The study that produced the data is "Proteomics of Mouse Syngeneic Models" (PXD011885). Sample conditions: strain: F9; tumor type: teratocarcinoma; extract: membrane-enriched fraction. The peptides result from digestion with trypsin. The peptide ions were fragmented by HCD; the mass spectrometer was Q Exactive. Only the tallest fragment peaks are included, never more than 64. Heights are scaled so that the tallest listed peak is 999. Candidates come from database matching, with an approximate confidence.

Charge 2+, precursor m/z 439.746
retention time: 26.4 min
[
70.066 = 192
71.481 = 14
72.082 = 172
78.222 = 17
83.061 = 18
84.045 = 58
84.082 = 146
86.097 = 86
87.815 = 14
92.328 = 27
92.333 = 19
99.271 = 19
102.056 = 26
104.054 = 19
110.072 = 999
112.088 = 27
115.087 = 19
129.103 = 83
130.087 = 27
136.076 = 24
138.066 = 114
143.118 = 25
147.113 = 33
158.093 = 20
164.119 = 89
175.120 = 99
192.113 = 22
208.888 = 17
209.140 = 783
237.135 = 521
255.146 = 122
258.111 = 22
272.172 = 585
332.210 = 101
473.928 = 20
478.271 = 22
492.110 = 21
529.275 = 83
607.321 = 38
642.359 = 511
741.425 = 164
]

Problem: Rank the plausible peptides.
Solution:
* HVIQEPR, 0.99

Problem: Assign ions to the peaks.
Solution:
70.07,P immonium
72.08,V immonium
84.05,E-H2O immonium
86.10,L/I immonium
102.06,E immonium
110.07,H immonium
112.09,R-NH3 immonium
158.09,y1-NH3
175.12,y1
209.14,a2
237.14,b2
255.15,y2-NH3
258.11,internal QE
272.17,y2
332.21,b3-H2O
529.28,y4
607.32,b5
642.36,y5
741.43,y6

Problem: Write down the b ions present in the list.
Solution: b2 and b5.

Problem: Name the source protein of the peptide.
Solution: Dolichyldiphosphatase 1 (Dolpp1, Q9JMF7), residues 78 to 84.

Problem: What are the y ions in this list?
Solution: y1, y2, y4, y5 and y6.